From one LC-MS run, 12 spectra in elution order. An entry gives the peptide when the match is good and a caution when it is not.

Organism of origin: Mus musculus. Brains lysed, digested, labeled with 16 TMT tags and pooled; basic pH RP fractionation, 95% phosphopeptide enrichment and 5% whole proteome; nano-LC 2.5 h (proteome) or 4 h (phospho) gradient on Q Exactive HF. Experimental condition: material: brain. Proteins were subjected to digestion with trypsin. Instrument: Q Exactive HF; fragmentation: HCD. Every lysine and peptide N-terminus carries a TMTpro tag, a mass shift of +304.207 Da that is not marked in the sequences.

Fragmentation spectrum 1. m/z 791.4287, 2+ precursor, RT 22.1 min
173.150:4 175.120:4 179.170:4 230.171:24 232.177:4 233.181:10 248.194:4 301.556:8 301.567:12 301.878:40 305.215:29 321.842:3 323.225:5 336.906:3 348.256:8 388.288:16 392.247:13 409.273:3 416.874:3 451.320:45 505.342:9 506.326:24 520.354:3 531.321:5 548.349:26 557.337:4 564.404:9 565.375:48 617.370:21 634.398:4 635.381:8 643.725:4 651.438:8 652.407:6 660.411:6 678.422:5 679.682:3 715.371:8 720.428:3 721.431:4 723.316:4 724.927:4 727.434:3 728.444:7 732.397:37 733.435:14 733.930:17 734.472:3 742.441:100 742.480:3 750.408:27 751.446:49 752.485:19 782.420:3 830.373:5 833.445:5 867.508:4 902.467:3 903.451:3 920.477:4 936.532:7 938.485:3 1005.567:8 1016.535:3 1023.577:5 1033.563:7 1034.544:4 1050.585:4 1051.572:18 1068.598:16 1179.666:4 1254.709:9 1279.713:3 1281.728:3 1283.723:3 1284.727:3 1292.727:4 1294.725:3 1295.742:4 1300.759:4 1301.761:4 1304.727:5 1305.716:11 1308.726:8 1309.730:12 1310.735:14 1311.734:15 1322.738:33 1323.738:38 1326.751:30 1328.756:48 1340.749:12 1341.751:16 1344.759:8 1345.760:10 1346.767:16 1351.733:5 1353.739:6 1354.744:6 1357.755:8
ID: SRS(ph)DTSLK (fairly high)
Labelled peaks:
305.215  tag ion
392.247  b1+
451.320  y1+
520.354  a2+
531.321  b2-NH3+
548.349  b2+
564.404  y2+
617.370  b3-H3PO4+
651.438  y3+
732.397  b4-H3PO4+
734.472  y4-H2O+
742.441  precursor-H3PO4++
752.485  y4+
782.420  precursor-H2O++
830.373  b4+
833.445  b5-H3PO4+
867.508  y5+
920.477  b6-H3PO4+
936.532  y6-H3PO4+
1033.563  b7-H3PO4+

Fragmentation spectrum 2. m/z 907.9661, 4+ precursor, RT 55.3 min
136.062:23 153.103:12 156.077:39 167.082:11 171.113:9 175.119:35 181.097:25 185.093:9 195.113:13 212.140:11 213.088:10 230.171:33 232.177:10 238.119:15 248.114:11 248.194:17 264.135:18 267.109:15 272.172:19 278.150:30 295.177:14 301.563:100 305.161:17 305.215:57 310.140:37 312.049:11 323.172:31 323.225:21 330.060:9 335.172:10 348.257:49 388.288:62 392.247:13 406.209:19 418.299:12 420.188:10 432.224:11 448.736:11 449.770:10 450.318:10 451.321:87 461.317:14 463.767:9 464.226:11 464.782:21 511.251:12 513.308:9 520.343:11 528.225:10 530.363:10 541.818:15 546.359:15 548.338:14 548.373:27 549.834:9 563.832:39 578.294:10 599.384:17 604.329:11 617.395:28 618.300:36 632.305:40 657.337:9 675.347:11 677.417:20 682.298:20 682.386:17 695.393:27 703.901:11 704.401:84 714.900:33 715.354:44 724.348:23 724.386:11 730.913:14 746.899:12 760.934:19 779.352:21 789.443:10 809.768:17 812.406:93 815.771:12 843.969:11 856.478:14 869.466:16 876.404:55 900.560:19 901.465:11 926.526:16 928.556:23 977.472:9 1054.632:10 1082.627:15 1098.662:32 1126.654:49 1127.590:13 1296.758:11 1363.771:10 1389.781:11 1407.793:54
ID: RPTTPAPTPTT(ph)PPQPPDPSKPPPGPM(ox)QH (medium); RPTTPAPTPT(ph)TPPQPPDPSKPPPGPM(ox)QH (very low)
The fragments leave the site open.
Labelled peaks for the first candidate:
156.077  y1+
267.109  y2-NH3+
305.215  tag ion
310.140  internal PPD
323.172  internal PPQ
461.317  b1+
464.226  y4-CH4SO+
464.782  b6++
513.308  b7++
528.225  y4+
563.832  b8++
599.384  internal PSK-H2O
617.395  internal PSK
618.300  y6-CH4SO+
632.305  internal PPQPPD
682.298  y6+
704.401  b11-H3PO4++
714.900  y11-CH4SO++
715.354  y7-CH4SO+
746.899  y11++
779.352  y7+
812.406  y8-CH4SO+
869.466  y14-CH4SO++
876.404  y8+
900.560  a6+
901.465  y14++
926.526  internal PPDPSK
928.556  b6+
1098.662  a8+
1126.654  b8+
1407.793  b11-H3PO4+

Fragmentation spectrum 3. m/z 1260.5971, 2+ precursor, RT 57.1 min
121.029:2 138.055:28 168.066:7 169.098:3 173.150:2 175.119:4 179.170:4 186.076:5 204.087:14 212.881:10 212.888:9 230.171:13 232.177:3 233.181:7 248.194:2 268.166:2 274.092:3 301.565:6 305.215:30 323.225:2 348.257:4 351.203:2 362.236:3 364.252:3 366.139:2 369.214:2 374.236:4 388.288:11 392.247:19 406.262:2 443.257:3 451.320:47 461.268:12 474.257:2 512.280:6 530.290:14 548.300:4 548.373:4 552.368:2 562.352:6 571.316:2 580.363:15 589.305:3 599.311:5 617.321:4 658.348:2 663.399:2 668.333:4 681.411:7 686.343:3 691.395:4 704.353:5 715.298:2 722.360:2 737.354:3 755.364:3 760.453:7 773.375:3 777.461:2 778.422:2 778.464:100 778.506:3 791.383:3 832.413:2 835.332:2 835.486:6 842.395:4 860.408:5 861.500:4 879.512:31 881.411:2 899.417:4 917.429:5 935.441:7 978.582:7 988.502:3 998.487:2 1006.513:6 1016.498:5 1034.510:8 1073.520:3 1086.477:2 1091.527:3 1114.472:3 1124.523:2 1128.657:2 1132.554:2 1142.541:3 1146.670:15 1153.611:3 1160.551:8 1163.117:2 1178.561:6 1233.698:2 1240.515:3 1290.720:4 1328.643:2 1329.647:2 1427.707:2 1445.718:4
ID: SS(ph)SSSS(ph)SGVGSPAVTPTEK (very low); SS(ph)SSSSS(ph)GVGSPAVTPTEK (very low); SSS(ph)SSS(ph)SGVGSPAVTPTEK (very low); SSS(ph)SSSS(ph)GVGSPAVTPTEK (very low)
The fragments leave the site open.
Labelled peaks for the first candidate:
169.098  internal PA
268.166  internal PAV
305.215  tag ion
364.252  a1+
369.214  internal PAVT
392.247  b1+
451.320  y1+
461.268  b2-H3PO4+
548.300  b3-H3PO4+
562.352  y2-H2O+
580.363  y2+
663.399  y3-H2O+
681.411  y3+
715.298  b4-H2O+
722.360  b5-H3PO4+
760.453  y4-H2O+
778.464  y4+
861.500  y5-H2O+
879.512  y5+
978.582  y6+
1128.657  y8-H2O+
1146.670  y8+
1233.698  y9+
1290.720  y10+

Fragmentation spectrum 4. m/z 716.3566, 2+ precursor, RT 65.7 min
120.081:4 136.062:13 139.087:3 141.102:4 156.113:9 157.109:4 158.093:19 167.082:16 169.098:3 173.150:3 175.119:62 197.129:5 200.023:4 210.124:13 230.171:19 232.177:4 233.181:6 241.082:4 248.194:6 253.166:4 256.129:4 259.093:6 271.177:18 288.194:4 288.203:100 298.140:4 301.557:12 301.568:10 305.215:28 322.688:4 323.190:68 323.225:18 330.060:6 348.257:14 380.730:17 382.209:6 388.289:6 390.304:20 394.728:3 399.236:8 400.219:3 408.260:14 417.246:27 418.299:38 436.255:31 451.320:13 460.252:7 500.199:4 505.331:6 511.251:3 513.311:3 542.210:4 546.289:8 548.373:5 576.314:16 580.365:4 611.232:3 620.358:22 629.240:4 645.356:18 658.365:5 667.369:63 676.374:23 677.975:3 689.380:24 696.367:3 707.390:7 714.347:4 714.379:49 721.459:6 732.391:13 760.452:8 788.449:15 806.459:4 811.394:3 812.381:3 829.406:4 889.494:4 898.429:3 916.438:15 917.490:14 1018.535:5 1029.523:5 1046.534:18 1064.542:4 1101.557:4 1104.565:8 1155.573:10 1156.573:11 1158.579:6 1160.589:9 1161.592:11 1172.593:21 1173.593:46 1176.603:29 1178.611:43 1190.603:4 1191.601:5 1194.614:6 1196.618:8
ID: LSDS(ph)VEELR (high)
Labelled peaks:
157.109  y1-H2O+
158.093  y1-NH3+
175.119  y1+
241.082  internal EE-H2O
259.093  internal EE
271.177  y2-NH3+
288.203  y2+
305.215  tag ion
390.304  a1+
399.236  y3-H2O+
400.219  y3-NH3+
417.246  y3+
418.299  b1+
505.331  b2+
546.289  y4+
620.358  b3+
645.356  y5+
667.369  precursor-H3PO4++
689.380  b4-H3PO4+
714.379  y6-H3PO4+
788.449  b5-H3PO4+
829.406  y7-H3PO4+
916.438  y8-H3PO4+
917.490  b6-H3PO4+
1046.534  b7-H3PO4+

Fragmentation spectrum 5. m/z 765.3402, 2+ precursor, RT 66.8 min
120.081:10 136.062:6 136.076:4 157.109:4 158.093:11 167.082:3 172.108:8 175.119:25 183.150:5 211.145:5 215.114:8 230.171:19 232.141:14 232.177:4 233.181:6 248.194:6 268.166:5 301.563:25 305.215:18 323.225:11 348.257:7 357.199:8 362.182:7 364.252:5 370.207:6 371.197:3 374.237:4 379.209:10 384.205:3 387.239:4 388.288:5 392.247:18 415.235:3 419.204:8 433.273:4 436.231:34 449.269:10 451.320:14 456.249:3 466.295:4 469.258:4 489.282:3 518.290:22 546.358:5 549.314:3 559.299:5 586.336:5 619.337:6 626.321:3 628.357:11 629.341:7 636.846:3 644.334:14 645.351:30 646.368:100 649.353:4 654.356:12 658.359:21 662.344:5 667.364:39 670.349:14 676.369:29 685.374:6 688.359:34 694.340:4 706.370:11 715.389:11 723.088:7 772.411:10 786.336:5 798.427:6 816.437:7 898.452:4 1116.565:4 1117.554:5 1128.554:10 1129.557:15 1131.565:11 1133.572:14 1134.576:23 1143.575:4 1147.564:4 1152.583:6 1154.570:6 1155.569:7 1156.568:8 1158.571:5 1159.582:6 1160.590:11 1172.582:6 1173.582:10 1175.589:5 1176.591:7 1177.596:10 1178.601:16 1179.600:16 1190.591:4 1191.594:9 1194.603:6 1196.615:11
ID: SGS(ph)TS(ph)PLGFGR (high)
Labelled peaks:
120.081  immonium F
157.109  y1-H2O+
158.093  y1-NH3+
175.119  y1+
215.114  y2-NH3+
232.141  y2+
268.166  internal PLG
305.215  tag ion
362.182  y3-NH3+
364.252  a1+
379.209  y3+
392.247  b1+
415.235  internal PLGF
419.204  y4-NH3+
436.231  y4+
449.269  b2+
518.290  b3-H3PO4+
549.314  y5+
619.337  b4-H3PO4+
629.341  y6-NH3+
646.368  y6+
715.389  y7-H3PO4+
786.336  b5-H3PO4+
816.437  y8-H3PO4+

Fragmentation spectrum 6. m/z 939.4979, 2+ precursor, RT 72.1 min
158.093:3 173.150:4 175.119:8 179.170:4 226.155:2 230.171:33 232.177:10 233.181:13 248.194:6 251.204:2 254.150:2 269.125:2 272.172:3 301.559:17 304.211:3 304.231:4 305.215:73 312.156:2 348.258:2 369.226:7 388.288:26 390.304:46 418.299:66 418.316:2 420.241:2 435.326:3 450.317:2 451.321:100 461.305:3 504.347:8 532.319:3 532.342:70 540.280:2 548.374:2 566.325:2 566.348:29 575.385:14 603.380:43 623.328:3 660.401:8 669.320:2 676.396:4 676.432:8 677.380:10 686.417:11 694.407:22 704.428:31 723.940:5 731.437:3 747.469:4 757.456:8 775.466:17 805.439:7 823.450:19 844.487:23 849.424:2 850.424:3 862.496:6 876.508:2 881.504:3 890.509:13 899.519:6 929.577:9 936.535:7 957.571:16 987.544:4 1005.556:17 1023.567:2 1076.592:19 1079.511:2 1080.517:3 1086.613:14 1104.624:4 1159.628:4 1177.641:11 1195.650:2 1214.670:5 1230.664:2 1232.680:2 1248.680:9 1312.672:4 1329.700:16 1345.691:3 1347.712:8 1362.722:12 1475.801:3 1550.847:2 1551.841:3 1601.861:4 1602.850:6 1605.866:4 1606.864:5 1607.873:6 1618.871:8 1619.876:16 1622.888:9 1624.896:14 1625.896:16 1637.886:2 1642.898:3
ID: LNATAS(ph)LEQDK (high)
Labelled peaks:
305.215  tag ion
390.304  a1+
418.299  b1+
451.321  y1+
504.347  a2+
532.342  b2+
566.348  y2+
575.385  a3+
603.380  b3+
676.396  y3-H2O+
676.432  a4+
677.380  y3-NH3+
686.417  b4-H2O+
694.407  y3+
704.428  b4+
747.469  a5+
757.456  b5-H2O+
775.466  b5+
805.439  y4-H2O+
823.450  y4+
844.487  b6-H3PO4+
890.509  precursor-H3PO4++
936.535  y5+
957.571  b7-H3PO4+
1005.556  y6-H3PO4+
1076.592  y7-H3PO4+
1086.613  b8-H3PO4+
1177.641  y8-H3PO4+
1214.670  b9-H3PO4+
1248.680  y9-H3PO4+
1329.700  b10-H3PO4+
1362.722  y10-H3PO4+

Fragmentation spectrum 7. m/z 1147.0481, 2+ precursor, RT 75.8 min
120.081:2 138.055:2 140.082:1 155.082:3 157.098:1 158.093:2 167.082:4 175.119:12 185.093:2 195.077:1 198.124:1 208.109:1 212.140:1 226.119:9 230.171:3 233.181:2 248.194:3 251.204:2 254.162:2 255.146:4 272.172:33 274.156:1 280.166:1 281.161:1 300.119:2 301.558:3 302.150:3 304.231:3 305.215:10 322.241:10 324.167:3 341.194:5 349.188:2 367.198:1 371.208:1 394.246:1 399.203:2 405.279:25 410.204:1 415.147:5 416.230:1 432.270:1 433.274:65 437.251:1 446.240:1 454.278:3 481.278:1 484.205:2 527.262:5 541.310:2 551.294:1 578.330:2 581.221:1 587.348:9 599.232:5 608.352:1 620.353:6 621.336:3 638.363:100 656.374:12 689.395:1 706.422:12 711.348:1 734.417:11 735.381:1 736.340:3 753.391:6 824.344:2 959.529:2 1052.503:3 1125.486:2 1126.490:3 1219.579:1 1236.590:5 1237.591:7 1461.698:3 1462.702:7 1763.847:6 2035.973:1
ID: QPGFPQPSPSDDPSLS(ph)PR (high)
Labelled peaks:
120.081  immonium F
155.082  internal PG
157.098  internal PS-CO
158.093  y1-NH3+
167.082  internal PS-H2O
175.119  y1+
185.093  internal PS
198.124  internal PQ-CO
226.119  internal PQ
254.162  y2-H2O+
255.146  y2-NH3+
272.172  y2+
300.119  internal PSD
302.150  internal PGF
305.215  tag ion
341.194  y3-H3PO4+
399.203  internal PGFP
405.279  a1+
410.204  internal PQPS
415.147  internal PSDD
433.274  b1+
454.278  y4-H3PO4+
484.205  internal PSPSD
527.262  internal PGFPQ
541.310  y5-H3PO4+
587.348  b3+
599.232  internal PSPSDD
638.363  y6-H3PO4+
706.422  a4+
734.417  b4+
736.340  y6+
753.391  y7-H3PO4+
959.529  b6+
1052.503  y10-H3PO4+
1236.590  y12-H3PO4+
1237.591  y12-H3PO4+ M+1
1461.698  y14-H3PO4+

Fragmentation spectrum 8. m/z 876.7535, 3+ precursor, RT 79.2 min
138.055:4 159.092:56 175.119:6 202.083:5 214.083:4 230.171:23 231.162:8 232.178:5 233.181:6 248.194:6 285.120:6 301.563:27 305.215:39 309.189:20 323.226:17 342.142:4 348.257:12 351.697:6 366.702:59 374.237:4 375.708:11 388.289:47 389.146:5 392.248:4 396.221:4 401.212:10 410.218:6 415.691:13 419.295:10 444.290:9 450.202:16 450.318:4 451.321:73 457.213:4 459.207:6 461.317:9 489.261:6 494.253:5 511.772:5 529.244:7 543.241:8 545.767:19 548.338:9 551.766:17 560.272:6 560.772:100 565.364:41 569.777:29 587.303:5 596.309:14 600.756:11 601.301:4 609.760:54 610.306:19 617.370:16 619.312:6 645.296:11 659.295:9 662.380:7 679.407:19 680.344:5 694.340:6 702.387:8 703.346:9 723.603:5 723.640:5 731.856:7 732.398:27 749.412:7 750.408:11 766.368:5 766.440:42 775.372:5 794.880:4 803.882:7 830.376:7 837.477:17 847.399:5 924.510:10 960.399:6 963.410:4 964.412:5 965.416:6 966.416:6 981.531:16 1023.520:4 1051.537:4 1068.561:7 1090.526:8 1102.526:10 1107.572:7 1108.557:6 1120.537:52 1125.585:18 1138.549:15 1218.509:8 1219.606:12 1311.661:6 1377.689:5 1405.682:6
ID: RSS(ph)DSWDVWGSGSASNNK (low); RS(ph)SDSWDVWGSGSASNNK (low)
The fragments leave the site open.
Labelled peaks for the first candidate:
159.092  immonium W
202.083  internal SN
231.162  b1++
305.215  tag ion
309.189  b3-H3PO4++
366.702  b4-H3PO4++
389.146  internal DSW
410.218  b5-H3PO4++
415.691  b4++
450.202  b5-H2O++
451.321  y1+
459.207  b5++
461.317  b1+
543.241  b6-H2O++
560.772  b7-H3PO4++
565.364  y2+
600.756  b7-H2O++
609.760  b7++
610.306  b8-H3PO4++
617.370  b3-H3PO4+
659.295  b8++
662.380  y3-NH3+
679.407  y3+
703.346  b9-H3PO4++
731.856  b10-H3PO4++
732.398  b4-H3PO4+
749.412  y4-NH3+
766.440  y4+
775.372  b11-H3PO4++
803.882  b12-H3PO4++
830.376  b4+
837.477  y5+
847.399  b13-H3PO4++
924.510  y6+
966.416  b15-H2O++
981.531  y7+
1051.537  y8-NH3+
1068.561  y8+
1107.572  y9-H2O+
1108.557  y9-NH3+
1120.537  b7-H3PO4+
1125.585  y9+
1218.509  b7+
1219.606  b8-H3PO4+
1311.661  y10+
1405.682  b9-H3PO4+

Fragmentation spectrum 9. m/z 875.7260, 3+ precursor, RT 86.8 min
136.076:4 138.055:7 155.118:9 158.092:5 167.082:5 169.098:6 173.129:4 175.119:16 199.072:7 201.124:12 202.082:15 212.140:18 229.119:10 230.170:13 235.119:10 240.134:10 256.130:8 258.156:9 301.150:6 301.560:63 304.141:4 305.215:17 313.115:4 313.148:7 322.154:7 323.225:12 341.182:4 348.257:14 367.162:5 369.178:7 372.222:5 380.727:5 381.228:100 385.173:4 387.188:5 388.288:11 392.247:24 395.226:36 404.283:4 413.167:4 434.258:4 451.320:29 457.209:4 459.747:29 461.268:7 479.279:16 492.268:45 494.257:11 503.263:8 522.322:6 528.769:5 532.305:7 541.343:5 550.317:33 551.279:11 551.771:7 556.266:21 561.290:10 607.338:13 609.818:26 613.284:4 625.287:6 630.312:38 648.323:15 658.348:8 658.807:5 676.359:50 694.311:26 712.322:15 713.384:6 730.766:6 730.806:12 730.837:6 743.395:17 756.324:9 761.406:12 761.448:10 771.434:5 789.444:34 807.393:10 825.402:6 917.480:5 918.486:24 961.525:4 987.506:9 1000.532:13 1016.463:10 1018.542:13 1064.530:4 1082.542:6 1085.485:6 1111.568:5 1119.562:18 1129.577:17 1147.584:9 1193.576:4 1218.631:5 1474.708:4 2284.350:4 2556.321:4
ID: SSAGS(ph)LESNVEGSIISS(ph)PHM(ox)R (high)
Labelled peaks:
158.092  y1-NH3+
175.119  y1+
258.156  y2-CH4SO+
301.150  internal SNV
305.215  tag ion
313.148  y5-H3PO4++
322.154  y2+
387.188  internal EGSI
392.247  b1+
461.268  b2-H2O+
479.279  b2+
492.268  y4-CH4SO+
522.322  a3+
532.305  b3-H2O+
550.317  b3+
556.266  y4+
607.338  b4+
625.287  y5-H3PO4+
676.359  b5-H3PO4+
712.322  y6-H3PO4+
756.324  b5-H2O+
789.444  b6-H3PO4+
825.402  y7-H3PO4+
918.486  b7-H3PO4+
1016.463  b7+
1082.542  y10-H3PO4+
1085.485  b8-H2O+
1119.562  b9-H3PO4+
1218.631  b10-H3PO4+

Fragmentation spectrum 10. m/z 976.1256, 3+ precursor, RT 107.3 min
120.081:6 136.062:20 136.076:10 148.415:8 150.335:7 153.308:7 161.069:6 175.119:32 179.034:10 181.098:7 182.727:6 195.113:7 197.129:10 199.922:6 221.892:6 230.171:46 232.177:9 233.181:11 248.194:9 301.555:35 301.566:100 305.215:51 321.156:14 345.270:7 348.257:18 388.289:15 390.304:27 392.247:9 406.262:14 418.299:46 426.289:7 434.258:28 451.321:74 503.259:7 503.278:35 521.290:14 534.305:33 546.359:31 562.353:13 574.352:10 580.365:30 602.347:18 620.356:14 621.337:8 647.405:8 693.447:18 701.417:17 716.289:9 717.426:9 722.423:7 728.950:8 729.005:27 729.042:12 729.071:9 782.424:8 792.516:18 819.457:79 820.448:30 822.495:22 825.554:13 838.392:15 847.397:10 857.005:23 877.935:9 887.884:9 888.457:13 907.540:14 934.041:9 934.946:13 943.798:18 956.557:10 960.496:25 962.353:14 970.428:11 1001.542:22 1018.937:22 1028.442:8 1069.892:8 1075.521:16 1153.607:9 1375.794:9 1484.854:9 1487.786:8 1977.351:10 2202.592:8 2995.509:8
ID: ESVVS(ph)GDDRAEEDMDDVLEK (fairly high)
Labelled peaks:
305.215  tag ion
406.262  a1+
434.258  b1+
451.321  y1+
503.278  b2-H2O+
521.290  b2+
562.353  y2-H2O+
580.365  y2+
602.347  b3-H2O+
620.356  b3+
693.447  y3+
701.417  b4-H2O+
792.516  y4+
838.392  b13-H3PO4++
907.540  y5+
934.946  y13++
960.496  b7-H3PO4+
1018.937  b16-H3PO4++
1075.521  b8-H3PO4+
1153.607  y7+

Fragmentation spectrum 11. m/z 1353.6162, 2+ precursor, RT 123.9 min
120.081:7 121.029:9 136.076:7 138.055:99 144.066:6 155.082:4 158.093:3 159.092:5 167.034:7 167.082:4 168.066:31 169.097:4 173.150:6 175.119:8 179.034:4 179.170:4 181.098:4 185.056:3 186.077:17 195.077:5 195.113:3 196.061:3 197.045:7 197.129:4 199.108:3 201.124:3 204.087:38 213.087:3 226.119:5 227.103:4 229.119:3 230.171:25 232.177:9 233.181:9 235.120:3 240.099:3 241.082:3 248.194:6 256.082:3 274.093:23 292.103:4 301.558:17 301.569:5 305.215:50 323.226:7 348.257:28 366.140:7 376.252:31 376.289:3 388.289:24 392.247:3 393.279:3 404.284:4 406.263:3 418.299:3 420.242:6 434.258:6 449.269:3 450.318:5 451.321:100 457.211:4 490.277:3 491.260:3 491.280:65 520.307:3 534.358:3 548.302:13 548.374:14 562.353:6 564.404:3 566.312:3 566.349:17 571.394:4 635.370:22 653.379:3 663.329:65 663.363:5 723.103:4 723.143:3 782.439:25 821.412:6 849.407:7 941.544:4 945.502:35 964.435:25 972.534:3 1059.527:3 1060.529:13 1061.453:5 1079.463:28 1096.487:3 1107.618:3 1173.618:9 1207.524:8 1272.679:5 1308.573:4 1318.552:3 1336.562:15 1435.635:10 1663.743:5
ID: ADGDWDDQEVLDYFS(ph)DK (high)
Labelled peaks:
120.081  immonium F
136.076  immonium Y
159.092  immonium W
201.124  internal EV-CO
229.119  internal EV
305.215  tag ion
348.257  a1+
376.252  b1+
451.321  y1+
491.280  b2+
520.307  a3+
548.302  b3+
566.349  y2+
635.370  y3-H3PO4+
663.329  b4+
782.439  y4-H3PO4+
821.412  a5+
849.407  b5+
945.502  y5-H3PO4+
964.435  b6+
1060.529  y6-H3PO4+
1061.453  b7-H2O+
1079.463  b7+
1173.618  y7-H3PO4+
1207.524  b8+
1272.679  y8-H3PO4+
1308.573  a9+
1318.552  b9-H2O+
1336.562  b9+
1435.635  b10+
1663.743  b12+

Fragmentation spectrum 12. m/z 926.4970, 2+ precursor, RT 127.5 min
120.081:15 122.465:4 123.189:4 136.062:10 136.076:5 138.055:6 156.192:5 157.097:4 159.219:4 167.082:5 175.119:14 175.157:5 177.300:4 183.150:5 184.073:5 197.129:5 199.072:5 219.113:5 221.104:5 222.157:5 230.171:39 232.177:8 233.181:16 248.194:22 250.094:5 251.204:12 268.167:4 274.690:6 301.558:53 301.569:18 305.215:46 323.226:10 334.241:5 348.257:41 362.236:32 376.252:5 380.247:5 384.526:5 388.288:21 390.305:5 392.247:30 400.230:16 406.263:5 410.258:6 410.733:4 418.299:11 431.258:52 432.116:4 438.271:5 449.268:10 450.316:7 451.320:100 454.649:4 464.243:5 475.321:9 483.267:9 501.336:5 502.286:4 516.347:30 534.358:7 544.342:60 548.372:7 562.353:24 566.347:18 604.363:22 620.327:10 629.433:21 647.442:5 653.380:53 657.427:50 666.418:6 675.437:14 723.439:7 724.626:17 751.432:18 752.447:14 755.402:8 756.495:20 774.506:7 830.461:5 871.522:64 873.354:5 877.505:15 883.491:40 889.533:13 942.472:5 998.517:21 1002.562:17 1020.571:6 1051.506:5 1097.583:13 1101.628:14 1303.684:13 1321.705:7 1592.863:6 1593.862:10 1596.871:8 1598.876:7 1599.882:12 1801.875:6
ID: GS(ph)LIVDMVSDK (high)
Labelled peaks:
305.215  tag ion
334.241  a1+
362.236  b1+
431.258  b2-H3PO4+
451.320  y1+
544.342  b3-H3PO4+
566.347  y2+
653.380  y3+
657.427  b4-H3PO4+
752.447  y4+
755.402  b4+
756.495  b5-H3PO4+
871.522  b6-H3PO4+
877.505  precursor-H3PO4++
883.491  y5+
998.517  y6+
1002.562  b7-H3PO4+
1097.583  y7+
1101.628  b8-H3PO4+
1303.684  b10-H3PO4+